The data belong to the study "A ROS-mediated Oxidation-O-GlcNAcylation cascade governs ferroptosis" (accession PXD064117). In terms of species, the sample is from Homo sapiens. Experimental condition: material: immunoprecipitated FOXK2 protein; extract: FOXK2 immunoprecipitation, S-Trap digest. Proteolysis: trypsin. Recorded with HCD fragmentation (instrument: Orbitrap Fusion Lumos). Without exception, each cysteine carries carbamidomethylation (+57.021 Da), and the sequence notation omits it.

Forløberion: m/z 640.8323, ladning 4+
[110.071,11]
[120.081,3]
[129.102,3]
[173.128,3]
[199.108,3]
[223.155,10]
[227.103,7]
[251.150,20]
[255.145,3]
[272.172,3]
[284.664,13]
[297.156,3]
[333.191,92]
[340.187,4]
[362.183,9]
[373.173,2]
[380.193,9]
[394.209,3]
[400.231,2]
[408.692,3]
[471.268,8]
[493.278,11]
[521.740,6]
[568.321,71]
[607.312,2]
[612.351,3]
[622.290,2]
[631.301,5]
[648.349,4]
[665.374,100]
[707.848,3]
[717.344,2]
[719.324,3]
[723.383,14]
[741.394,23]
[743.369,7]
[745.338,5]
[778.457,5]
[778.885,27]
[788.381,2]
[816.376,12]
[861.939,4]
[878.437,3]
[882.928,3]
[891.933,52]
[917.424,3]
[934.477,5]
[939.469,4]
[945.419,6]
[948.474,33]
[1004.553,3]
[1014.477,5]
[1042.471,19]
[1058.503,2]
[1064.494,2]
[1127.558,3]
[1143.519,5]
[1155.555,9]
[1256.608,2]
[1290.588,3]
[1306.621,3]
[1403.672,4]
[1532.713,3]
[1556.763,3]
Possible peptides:
#1 HLEIFTPPGGGGHGGAAPELPPAQPR [very strong, 99%]
Chemical formula: C115H174N34O33
Calculated monoisotopic mass: 2559.2983 Da
Explained intensity: 81%
Backbone bonds with an ion: 14 of 25
Protein match: Forkhead box protein K2 (FOXK2, Q01167)
Stretches of unproven order: H1-L2, F5-T6, P8-G15, P18-E19, P25-R26
Interpreted peaks:
110.071,imm. H
120.081,imm. F
199.108,internal-TP
223.155,a2+
227.103,internal-PE
251.150,b2+
255.145,y2-NH3+
272.172,y2+
284.664,y5++
297.156,internal-PAQ
333.191,y6++
340.187,internal-PEL
362.183,b3-H2O+
380.193,b3+
394.209,internal-PPAQ
400.231,y3+
471.268,y4+
493.278,b4+
568.321,y5+
607.312,y20+++
648.349,y6-NH3+
665.374,y6+
707.848,b15++
723.383,b6-H2O+
741.394,b6+
743.369,b16++
778.457,y7+
778.885,b17++
861.939,y19++
882.928,b19-H2O++
891.933,b19++
939.469,b20-H2O++
948.474,b20++
1004.553,y9+
1556.763,b17+